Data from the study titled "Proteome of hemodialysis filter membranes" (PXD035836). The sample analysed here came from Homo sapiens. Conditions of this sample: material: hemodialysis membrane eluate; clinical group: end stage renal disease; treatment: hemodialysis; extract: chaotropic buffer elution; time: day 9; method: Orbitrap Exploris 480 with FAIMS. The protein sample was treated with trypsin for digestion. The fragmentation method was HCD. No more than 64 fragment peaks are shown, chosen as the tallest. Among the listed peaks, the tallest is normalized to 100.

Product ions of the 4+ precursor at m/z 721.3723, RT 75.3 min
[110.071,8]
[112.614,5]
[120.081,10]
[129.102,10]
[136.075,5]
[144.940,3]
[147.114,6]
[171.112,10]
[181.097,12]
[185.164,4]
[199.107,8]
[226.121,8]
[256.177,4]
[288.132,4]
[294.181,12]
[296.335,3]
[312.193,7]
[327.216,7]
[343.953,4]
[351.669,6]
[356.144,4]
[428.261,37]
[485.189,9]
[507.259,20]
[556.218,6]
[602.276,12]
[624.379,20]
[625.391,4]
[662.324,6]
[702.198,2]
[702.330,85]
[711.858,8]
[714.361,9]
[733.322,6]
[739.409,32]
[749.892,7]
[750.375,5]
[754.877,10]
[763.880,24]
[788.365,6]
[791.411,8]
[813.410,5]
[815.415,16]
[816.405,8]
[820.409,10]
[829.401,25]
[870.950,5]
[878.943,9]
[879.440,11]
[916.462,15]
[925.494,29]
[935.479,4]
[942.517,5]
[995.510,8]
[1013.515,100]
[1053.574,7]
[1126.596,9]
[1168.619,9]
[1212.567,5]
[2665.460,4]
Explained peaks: 147.11 = y1 +K | 702.33 = y6 | 351.67 = y6²⁺ | 815.42 = y7 +I | 916.46 = y8 +T | 1013.52 = y9 +P | 507.26 = y9²⁺ | 1126.60 = y10 +L | 256.18 = b2 +RV | 327.22 = b3 +A | 428.26 = b4 +T | 624.38 = b6 +PV | 739.41 = b7 +D | 925.49 = b8 +W | 1053.57 = b9 +K | 1168.62 = b10 +D | 714.36 = b13²⁺ +GDS | 763.88 = b14²⁺ +V | 829.40 = b15²⁺ +M | 878.94 = b16²⁺ +V | 935.48 = b17²⁺ +L | 129.10 = y1-H2O | 995.51 = y9-H2O | 120.08 = b2-NH3²⁺ | 662.32 = b12-NH3²⁺ | 754.88 = b14-H2O²⁺ | 820.41 = b15-H2O²⁺ | 171.11 = int VA | 181.10 = int TP-H2O | 199.11 = int TP | 294.18 = int LPT-H2O | 312.19 = int LPT | 356.14 = int PEE | 485.19 = int PEEE | 879.44 = b16²⁺+i
Peptide: RVATPVDWKDGDSVMVLPTIPEEEAK (near certain)
Calculated mass: 2881.4532 Da
Precursor mass error: +2.4 ppm
Share of listed intensity explained: 81%
Bonds covered: 17 of 25
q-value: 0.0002
Protein: Peroxiredoxin-6 (PRDX6, P30041)
Residues whose order the peaks leave open: R1-V2, P5-V6, G11-S13, P21-A25